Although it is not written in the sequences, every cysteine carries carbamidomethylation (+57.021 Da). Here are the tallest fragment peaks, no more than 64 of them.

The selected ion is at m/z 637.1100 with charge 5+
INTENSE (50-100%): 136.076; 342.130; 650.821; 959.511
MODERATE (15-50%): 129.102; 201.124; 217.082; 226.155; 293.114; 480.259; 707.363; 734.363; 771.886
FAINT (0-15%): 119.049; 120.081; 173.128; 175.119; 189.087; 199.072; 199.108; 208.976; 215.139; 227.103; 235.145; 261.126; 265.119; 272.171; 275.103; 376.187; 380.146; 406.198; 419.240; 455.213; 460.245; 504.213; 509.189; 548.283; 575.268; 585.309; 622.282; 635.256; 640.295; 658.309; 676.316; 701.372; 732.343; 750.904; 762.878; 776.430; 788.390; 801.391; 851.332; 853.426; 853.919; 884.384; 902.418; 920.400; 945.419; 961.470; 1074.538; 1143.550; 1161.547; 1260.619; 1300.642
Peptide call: LSSTADTPM[Oxidation]LAGVSEYELPEDPKWEFPR (firm)
Calculated monoisotopic mass: 3180.4961 Da; Precursor mass error: +5.5 ppm; Share of listed intensity explained: 77%; From protein: Fibroblast growth factor receptor 2 (FGFR2, P21802); Residues: 451-478; Neutral mass: 3180.514 Da
Labelled peaks: [(120.081, "imm(F)"), (136.076, "imm(Y)"), (173.128, "a2"), (175.119, "y1"), (189.087, "int. ST"), (199.072, "int. DT-H2O"), (199.108, "int. TP"), (201.124, "b2"), (217.082, "int. DT"), (226.155, "int. PK"), (227.103, "int. PE"), (261.126, "int. M[Oxidation]L"), (265.119, "int. EY-CO"), (272.171, "y2"), (275.103, "int. EY-H2O"), (293.114, "int. EY"), (342.130, "int. PED"), (380.146, "int. SEY"), (406.198, "int. YEL"), (419.240, "y3"), (455.213, "int. LPED"), (460.245, "b5"), (480.259, "y7^2"), (509.189, "int. SEYE"), (548.283, "y4"), (575.268, "b6"), (585.309, "int. PM[Oxidation]LAGV"), (650.821, "y10^2"), (658.309, "b7-H2O"), (676.316, "b7"), (707.363, "y11^2"), (734.363, "y5"), (762.878, "y12-H2O^2"), (771.886, "y12^2"), (920.400, "b9"), (959.511, "y7"), (1074.538, "y8"), (1161.547, "b12"), (1260.619, "b13"), (1300.642, "y10")]

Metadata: The specimen is from Homo sapiens. Digestion protease: trypsin. Which fragmentation method? HCD.